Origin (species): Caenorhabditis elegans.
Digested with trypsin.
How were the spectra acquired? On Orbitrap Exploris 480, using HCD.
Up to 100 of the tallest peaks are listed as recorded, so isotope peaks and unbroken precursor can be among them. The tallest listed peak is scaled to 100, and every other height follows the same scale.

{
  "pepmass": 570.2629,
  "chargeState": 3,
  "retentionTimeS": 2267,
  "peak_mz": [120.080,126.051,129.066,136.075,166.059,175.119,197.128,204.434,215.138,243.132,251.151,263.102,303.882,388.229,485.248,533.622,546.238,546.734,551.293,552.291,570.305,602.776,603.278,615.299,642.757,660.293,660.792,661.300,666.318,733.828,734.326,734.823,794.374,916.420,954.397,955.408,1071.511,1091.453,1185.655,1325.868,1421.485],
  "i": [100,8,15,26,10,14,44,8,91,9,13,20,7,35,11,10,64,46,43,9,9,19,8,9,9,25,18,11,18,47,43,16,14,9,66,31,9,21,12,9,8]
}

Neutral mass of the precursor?
1707.767 Da. Working: subtract the proton mass 1.00728 from the m/z, then multiply by 3.

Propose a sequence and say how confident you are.
EIFDIHC(+57.02)QDYGGVR [99%]

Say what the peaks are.
| m/z | ion |
|---|---|
| 175.12 | y1 |
| 388.23 | y4 |
| 551.29 | y5 |
| 666.32 | y6 |
| 794.37 | y7 |
| 954.40 | y8 |
| 1091.45 | y9 |
| 546.24 | y9^2+ |
| 602.78 | y10^2+ |
| 660.29 | y11^2+ |
| 733.83 | y12^2+ |
| 243.13 | b2 |
| 215.14 | a2 |
| 251.15 | int(IH) |
| 263.10 | int(FD) |
| 120.08 | imm(F) |
| 136.08 | imm(Y) |
| 552.29 | y5 isotope |
| 603.28 | y10^2+ isotope |
| 660.79 | y11^2+ isotope |
| 661.30 | y11^2+ 2nd isotope |
| 734.33 | y12^2+ isotope |
| 734.82 | y12^2+ 2nd isotope |
| 955.41 | y8 isotope |

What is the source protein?
PRotein arginine MethylTransferase (prmt-9, O02325), residues 284 to 297.

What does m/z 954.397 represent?
The identity of the m/z 954.397 peak is y8: the last 8 residues (CQDYGGVR), charge 1+.

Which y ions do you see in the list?
y1, y4, y5, y6, y7, y8, y9, y10, y11 and y12.